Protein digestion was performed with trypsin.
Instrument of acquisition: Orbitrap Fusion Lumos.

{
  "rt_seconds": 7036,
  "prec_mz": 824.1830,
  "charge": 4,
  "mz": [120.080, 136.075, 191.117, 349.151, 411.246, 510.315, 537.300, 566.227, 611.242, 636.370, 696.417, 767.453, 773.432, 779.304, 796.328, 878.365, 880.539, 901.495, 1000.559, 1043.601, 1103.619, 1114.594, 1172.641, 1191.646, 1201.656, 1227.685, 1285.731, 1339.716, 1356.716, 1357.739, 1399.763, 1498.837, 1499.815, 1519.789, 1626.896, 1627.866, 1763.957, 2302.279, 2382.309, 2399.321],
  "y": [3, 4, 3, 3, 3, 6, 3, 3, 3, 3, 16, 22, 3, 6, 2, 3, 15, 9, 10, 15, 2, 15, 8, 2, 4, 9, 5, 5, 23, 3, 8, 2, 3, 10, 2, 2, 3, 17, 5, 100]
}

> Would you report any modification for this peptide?
Nope.

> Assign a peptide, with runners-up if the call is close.
AFDNYNAVPPATGIVHQVNLEYLASVVHVR
Confidence: 0.99

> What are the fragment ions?
immonium F at 120.080, immonium Y at 136.075, a2 at 191.117, internal YNA at 349.151, y3 at 411.246, y4 at 510.315, internal PPATGI at 537.300, b5 at 611.242, y6 at 696.417, y7 at 767.453, b7-NH3 at 779.304, b7 at 796.328, b8-NH3 at 878.365, y8 at 880.539, y9 at 1043.601, y10 at 1172.641, y22-NH3++ at 1191.646, y11 at 1285.731, y12 at 1399.763, y13 at 1498.837, y14 at 1626.896, y15 at 1763.957, y21 at 2302.279, y22-NH3 at 2382.309, y22 at 2399.321

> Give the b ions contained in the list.
b5 and b7.

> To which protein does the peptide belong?
Aconitate hydratase A (acnA, P63433), residues 166 to 195.

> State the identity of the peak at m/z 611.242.
Identity of m/z 611.242: b5 - the first 5 residues (AFDNY), charge 1+.

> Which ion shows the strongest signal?
m/z 2399.321 is identified as y22, representing the last 22 residues (PPATGIVHQVNLEYLASVVHVR), charge 1+.